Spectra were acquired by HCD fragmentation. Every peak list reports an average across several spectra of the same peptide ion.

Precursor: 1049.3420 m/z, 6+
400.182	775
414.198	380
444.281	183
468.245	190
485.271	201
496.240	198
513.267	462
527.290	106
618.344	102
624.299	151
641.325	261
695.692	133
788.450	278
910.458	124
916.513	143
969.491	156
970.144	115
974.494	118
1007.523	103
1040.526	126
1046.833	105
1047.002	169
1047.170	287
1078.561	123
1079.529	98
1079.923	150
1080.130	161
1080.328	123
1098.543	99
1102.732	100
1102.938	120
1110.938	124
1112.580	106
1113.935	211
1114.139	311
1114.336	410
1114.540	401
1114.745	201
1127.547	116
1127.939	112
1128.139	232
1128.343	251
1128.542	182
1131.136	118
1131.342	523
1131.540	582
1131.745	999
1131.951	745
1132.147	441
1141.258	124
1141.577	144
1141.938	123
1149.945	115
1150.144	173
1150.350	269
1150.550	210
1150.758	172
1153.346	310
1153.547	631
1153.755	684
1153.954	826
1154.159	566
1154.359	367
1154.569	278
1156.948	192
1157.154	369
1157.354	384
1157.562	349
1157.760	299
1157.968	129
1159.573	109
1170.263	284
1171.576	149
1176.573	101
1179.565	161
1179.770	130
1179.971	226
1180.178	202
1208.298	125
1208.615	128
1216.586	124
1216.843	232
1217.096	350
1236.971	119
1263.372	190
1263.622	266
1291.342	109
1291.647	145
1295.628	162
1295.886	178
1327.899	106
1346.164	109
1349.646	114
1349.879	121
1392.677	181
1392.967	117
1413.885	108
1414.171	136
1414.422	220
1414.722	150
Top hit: VDNALQSGNSQESVTEQDSKDSTYSLSSTLTLSKADYEKHKVYACEVTHQGLSSPVTK
Confidence: 0.60
Close rivals: anything else [0.40]
Assigned peaks:
- 400.18: b4
- 444.28: y4
- 485.27: a5
- 496.24: b5-NH3
- 513.27: b5
- 527.29: y10²⁺
- 618.34: y6
- 624.30: b6-NH3
- 641.33: b6
- 788.45: y8
- 916.51: y9
- 1040.53: y28³⁺